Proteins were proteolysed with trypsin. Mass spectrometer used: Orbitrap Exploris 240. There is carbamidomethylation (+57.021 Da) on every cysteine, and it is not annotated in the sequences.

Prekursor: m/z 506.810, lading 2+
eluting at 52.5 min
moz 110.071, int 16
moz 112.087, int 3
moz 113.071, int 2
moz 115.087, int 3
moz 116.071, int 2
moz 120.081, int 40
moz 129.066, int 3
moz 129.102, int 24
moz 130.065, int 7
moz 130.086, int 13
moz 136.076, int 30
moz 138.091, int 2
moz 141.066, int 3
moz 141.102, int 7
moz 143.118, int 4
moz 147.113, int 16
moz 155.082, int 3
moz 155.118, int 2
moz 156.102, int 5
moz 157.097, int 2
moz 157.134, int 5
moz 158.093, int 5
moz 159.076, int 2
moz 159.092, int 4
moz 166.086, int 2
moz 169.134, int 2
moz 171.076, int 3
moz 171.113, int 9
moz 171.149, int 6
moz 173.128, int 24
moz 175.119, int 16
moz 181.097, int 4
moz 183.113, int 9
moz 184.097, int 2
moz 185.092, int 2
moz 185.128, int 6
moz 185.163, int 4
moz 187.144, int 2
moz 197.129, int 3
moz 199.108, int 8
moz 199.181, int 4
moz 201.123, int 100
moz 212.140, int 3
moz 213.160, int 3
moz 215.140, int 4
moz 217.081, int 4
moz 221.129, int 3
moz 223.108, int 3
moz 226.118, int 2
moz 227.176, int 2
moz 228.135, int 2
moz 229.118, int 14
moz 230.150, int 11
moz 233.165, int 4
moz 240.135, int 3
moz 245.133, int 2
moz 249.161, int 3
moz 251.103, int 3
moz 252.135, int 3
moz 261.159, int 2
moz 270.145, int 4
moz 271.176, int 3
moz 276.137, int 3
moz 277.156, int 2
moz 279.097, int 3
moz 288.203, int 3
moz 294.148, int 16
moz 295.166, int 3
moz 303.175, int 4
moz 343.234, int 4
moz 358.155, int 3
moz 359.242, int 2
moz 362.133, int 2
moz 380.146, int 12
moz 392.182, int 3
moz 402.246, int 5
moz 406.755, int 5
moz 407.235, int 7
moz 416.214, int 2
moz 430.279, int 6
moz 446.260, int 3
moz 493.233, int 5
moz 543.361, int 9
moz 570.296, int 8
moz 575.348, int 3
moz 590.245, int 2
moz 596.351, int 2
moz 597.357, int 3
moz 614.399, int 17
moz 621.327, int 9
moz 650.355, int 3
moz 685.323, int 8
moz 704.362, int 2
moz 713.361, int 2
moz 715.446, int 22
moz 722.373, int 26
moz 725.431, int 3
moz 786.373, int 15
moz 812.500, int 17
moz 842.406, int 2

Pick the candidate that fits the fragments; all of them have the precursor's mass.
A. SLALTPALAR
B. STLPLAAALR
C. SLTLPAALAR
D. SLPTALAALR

D; SLPTALAALR. Matched b and y ions per candidate: 6 for A, 6 for B, 6 for C and 10 for D.

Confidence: high, 99%
Fragment assignments: 112.087 (Imm-R-NH3); 158.093 (y1-NH3); 173.128 (a2); 175.119 (y1); 183.113 (b2-H2O); 201.123 (b2); 252.135 (internal PTA-H2O); 270.145 (internal PTA); 271.176 (y2-NH3); 288.203 (y2); 359.242 (y3); 406.755 (y8 2+); 430.279 (y4); 543.361 (y5); 614.399 (y6); 715.446 (y7); 812.500 (y8)